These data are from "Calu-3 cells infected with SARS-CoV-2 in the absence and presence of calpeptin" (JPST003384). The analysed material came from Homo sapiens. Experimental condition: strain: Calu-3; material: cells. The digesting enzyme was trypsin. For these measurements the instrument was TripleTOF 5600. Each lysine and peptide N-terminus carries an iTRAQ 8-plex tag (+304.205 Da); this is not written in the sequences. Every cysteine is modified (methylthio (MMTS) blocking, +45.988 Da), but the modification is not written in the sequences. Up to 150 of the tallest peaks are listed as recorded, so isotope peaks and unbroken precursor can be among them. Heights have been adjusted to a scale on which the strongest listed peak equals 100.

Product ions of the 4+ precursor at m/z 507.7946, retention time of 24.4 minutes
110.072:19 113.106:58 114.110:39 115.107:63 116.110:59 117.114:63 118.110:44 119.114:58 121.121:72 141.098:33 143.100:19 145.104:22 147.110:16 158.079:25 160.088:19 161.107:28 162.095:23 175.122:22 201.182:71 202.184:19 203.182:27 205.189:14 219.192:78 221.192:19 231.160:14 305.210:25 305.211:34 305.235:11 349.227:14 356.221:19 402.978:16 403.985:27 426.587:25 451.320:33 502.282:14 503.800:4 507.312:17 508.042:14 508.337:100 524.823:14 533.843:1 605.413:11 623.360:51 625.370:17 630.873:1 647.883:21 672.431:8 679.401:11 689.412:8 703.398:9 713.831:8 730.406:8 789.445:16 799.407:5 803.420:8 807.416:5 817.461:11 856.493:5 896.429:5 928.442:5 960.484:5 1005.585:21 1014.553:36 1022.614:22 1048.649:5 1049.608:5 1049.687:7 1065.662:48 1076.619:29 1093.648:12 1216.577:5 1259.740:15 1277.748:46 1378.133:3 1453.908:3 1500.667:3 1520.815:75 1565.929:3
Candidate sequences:
- RPRPPNAPSQDGK: firm
Modified residues: only the fixed ones
Chemical formula: C73[13C]14H146N28[15N]2O25
Calculated mass: 2027.1486 Da
Mass error: +0.4 ppm
Measured neutral mass: 2027.149 Da
Residues whose order the peaks leave open: P2-N6, P8-S9
Ions assigned:
451.320,y1
623.360,y3
231.160,b1++
1022.614,b6
1093.648,b7
1277.748,b9
426.587,b9+++
703.398,b10++
1520.815,b11
349.227,b3-NH3++
1005.585,b6-NH3
1076.619,b7-NH3
1259.740,b9-H2O
1065.662,a7
305.211,whole tag
113.106,reporter ion
114.110,reporter ion
115.107,reporter ion
116.110,reporter ion
117.114,reporter ion
118.110,reporter ion
119.114,reporter ion
121.121,reporter ion